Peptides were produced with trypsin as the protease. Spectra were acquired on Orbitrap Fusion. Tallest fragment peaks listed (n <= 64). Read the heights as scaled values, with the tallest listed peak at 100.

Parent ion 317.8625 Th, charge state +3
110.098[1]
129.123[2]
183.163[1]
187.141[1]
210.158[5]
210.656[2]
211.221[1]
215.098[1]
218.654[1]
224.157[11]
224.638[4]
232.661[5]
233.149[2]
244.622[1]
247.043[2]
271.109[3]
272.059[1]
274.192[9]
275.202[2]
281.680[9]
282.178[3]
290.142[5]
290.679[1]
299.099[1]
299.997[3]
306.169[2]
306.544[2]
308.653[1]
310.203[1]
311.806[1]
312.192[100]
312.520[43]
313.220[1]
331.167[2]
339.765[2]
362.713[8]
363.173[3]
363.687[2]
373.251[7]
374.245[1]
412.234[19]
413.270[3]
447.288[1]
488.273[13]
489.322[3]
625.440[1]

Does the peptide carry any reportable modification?
No modification to report.

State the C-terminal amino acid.
R (arginine).

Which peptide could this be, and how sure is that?
- KVVHDVVR | confident

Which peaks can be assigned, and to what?
274.192 = y2 +VR, 373.251 = y3 +V, 488.273 = y4 +D, 362.713 = y6++ +VH, 412.234 = y7++ +V, 232.661 = b4++, 210.158 = b2-H2O, 310.203 = b3-NH3, 447.288 = b4-NH3, 312.192 = p-NH3+++, 215.098 = int DV

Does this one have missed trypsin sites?
Total missed: 1 (after K1).

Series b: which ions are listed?
b4.

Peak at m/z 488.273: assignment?
Identity of m/z 488.273: y4 - the last 4 residues (DVVR), charge 1+.